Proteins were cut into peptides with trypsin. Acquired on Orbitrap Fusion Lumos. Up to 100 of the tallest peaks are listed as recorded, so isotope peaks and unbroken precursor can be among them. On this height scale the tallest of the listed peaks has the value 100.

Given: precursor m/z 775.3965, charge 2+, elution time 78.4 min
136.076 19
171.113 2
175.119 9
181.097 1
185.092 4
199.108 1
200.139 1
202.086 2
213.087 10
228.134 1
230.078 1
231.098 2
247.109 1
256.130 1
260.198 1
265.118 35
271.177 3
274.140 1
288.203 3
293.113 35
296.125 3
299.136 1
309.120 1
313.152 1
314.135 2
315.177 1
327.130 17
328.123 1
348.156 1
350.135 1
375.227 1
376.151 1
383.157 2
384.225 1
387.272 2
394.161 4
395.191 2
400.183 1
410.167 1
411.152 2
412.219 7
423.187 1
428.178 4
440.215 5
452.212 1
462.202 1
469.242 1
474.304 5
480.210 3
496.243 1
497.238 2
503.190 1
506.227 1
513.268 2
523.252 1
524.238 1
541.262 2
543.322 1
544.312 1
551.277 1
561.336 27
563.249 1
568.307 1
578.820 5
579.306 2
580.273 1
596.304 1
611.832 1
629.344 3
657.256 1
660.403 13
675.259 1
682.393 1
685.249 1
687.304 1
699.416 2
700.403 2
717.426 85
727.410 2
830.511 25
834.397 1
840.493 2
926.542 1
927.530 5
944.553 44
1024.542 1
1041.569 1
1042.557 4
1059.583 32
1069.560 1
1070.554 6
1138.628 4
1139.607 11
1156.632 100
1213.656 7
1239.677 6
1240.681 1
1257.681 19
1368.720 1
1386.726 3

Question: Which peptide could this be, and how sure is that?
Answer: YETPDNLGVSSVLR
Chance of being right: 99%
Close rivals: none

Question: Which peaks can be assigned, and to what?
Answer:
175.119 → y1
288.203 → y2
387.272 → y3
474.304 → y4
561.336 → y5
660.403 → y6
717.426 → y7
830.511 → y8
944.553 → y9
1059.583 → y10
1156.632 → y11
578.820 → y11 2+
1257.681 → y12
629.344 → y12 2+
1386.726 → y13
293.113 → b2
394.161 → b3
271.177 → y2-NH3
543.322 → y5-H2O
544.312 → y5-NH3
699.416 → y7-H2O
700.403 → y7-NH3
926.542 → y9-H2O
927.530 → y9-NH3
1041.569 → y10-H2O
1042.557 → y10-NH3
1138.628 → y11-H2O
1139.607 → y11-NH3
1239.677 → y12-H2O
1368.720 → y13-H2O
376.151 → b3-H2O
265.118 → a2
171.113 → LG internal
181.097 → TP-H2O internal
185.092 → PD-CO internal
199.108 → TP internal
200.139 → NL-CO internal
213.087 → PD internal
228.134 → NL internal
230.078 → DN internal
231.098 → ET internal
256.130 → VSS-H2O internal
274.140 → VSS internal
296.125 → TPD-H2O internal
314.135 → TPD internal
327.130 → PDN internal
384.225 → NLGV internal
400.183 → DNLG internal
428.178 → TPDN internal
440.215 → PDNL internal
497.238 → PDNLG internal
596.304 → PDNLGV internal
136.076 → imm(Y)
1240.681 → y12-H2O 13C